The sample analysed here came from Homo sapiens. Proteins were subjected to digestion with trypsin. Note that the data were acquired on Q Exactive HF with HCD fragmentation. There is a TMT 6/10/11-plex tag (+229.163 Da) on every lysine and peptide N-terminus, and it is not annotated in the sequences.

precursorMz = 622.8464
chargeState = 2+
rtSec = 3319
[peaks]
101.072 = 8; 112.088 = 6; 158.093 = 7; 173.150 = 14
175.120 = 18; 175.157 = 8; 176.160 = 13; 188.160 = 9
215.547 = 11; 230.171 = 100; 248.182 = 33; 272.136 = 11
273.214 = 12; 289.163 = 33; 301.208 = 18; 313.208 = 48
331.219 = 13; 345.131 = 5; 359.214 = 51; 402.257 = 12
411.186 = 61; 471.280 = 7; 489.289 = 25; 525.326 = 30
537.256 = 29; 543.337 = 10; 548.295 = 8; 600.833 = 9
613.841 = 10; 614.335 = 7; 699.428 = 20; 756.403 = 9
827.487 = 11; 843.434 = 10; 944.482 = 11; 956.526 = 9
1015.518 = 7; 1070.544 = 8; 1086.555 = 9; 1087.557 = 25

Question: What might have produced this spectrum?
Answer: ATSPLQENR, probability 0.99

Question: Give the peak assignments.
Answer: 175.120: y1; 289.163: y2; 756.403: y6; 843.434: y7; 944.482: y8; 301.208: b1; 402.257: b2; 489.289: b3; 699.428: b5; 827.487: b6; 956.526: b7; 158.093: y1-NH3; 272.136: y2-NH3; 471.280: b3-H2O; 273.214: a1; 613.841: precursor-H2O^2; 614.335: precursor-NH3^2; 101.072: immonium Q; 112.088: immonium R-NH3; 230.171: cleaved tag

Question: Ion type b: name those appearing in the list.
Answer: b1, b2, b3, b5, b6 and b7.

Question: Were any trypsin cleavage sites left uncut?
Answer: Missed cleavages: none.

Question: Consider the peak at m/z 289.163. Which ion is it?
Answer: Identity of m/z 289.163: y2 - the last 2 residues (NR), charge 1+.